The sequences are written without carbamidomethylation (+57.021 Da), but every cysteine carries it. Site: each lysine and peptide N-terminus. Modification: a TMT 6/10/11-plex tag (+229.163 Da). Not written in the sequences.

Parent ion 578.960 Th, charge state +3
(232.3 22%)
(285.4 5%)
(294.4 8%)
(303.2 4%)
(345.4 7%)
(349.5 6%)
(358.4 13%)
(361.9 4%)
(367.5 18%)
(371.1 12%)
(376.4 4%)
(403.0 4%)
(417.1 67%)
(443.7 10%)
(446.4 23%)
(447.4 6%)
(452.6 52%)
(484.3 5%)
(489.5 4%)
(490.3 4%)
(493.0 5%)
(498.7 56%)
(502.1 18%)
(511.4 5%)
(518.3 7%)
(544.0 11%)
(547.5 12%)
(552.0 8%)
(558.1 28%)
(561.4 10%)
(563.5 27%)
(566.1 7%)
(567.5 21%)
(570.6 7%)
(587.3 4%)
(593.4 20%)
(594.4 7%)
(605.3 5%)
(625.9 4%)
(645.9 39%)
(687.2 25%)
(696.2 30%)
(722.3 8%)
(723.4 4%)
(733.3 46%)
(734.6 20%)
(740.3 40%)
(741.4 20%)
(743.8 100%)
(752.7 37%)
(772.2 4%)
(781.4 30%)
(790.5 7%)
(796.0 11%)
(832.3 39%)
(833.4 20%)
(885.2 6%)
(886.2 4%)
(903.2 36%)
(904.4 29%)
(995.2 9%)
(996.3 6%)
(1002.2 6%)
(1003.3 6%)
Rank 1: SGGSSQVYFM[+15.9949]TLGR
Assignment confidence: 99%
PTMs: oxidation on M10
Molecular formula: C72[13C]4H120N19[15N]O24S
Theoretical neutral mass: 1733.8610 Da
Explained intensity: 50%
Organism: Homo sapiens
Measured neutral mass: 1733.858 Da
Labelled peaks:
ion	m/z
y2	232.3
y4	446.4
y5	593.4
y6	740.3
y7	903.2
y7++	452.6
y8++	502.1
b4	518.3
b5	605.3
b6	733.3
b7	832.3
b7++	417.1
b8++	498.7
b11++	696.2
b12++	752.7
y6-H2O	722.3
b5-H2O	587.3
y4 isotope	447.4
y5 isotope	594.4
y6 isotope	741.4
b7 isotope	833.4

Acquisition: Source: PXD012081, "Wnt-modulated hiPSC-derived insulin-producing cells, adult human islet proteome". The sample material stems from Homo sapiens. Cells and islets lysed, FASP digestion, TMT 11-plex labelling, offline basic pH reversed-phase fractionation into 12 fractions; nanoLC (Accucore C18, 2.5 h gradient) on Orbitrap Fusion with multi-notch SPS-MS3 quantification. The sample: run type: fraction series; material: hiPSC-derived pancreatic endocrine cells and adult pancreatic islets (mixed in TMT pool); extract: basic pH reversed-phase peptide fraction. Proteolytic enzyme: trypsin. For these measurements the instrument was Orbitrap Fusion and fragmentation was done by CID. Low-resolution MS/MS; allow 0.5 m/z on fragment masses.